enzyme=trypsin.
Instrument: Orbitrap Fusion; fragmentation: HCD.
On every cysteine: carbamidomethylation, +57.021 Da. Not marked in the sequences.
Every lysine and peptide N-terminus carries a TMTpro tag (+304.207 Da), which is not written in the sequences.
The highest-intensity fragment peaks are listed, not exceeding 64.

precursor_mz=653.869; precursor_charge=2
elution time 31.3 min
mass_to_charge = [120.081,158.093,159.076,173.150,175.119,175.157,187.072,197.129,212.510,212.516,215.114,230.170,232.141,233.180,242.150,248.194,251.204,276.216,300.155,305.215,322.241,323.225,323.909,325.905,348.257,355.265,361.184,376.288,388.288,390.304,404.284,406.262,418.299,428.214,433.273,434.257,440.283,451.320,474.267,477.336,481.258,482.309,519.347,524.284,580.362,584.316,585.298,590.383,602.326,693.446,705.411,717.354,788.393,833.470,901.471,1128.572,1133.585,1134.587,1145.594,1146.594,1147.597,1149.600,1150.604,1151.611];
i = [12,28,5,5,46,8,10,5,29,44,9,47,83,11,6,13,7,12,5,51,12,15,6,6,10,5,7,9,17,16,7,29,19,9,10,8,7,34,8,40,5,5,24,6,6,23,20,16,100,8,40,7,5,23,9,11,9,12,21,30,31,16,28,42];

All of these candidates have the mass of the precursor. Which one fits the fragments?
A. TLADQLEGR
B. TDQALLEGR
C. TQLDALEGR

A (TLADQLEGR).

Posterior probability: 0.99
Peak annotations:
- y1, 175.119
- y2, 232.141
- y3, 361.184
- y4, 474.267
- y5, 602.326
- y6, 717.354
- y7, 788.393
- y8, 901.471
- b1, 406.262
- b2, 519.347
- b3, 590.383
- b4, 705.411
- b5, 833.470
- y1-17, 158.093
- y2-17, 215.114
- y5-18, 584.316
- y5-17, 585.298
- internal-LAD, 300.155
- internal-LADQ, 428.214
- cleaved tag, 305.215